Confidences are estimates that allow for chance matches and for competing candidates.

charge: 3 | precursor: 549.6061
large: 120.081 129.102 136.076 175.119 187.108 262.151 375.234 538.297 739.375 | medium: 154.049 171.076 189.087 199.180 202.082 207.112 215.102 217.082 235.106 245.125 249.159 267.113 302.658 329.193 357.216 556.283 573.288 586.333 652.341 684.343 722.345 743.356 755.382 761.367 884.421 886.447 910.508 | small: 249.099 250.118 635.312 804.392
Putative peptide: SEDKLTSFSNYISR (firm, 99%)
Modified residues: none | Elemental formula: C71H111N19O26 | Calculated mass: 1645.7948 Da | Share of listed intensity explained: 59% | Cleavages seen: 9 of 13 | Protein match: Endoplasmin (EmuJ_001043900, A0A068YD70) | Protein positions: 490-503 | Organism: Echinococcus multilocularis
Ion assignments:
imm F	120.081
imm Y	136.076
y1	175.119
a2	189.087
SN internal	202.082
SF-CO internal	207.112
b2	217.082
SF internal	235.106
y2-NH3	245.125
y2	262.151
y3	375.234
y4	538.297
b5	573.288
y5-NH3	635.312
y5	652.341
y6-NH3	722.345
y6	739.375
b7-H2O	743.356
b7	761.367
y7	886.447
Another precursor seems to contribute: DVEAQSFFR, 2+, precursor 549.76. Ions: b2 215.102, y4 556.283, y5 684.343, y6 755.382, y7 884.421

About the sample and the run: The biological source of the sample is Echinococcus multilocularis. The sample: material: metacestode vesicle tissue; method: nanoLC C18, Q Exactive, data-dependent label-free. Proteins were subjected to digestion with trypsin. Method used for fragmentation: HCD.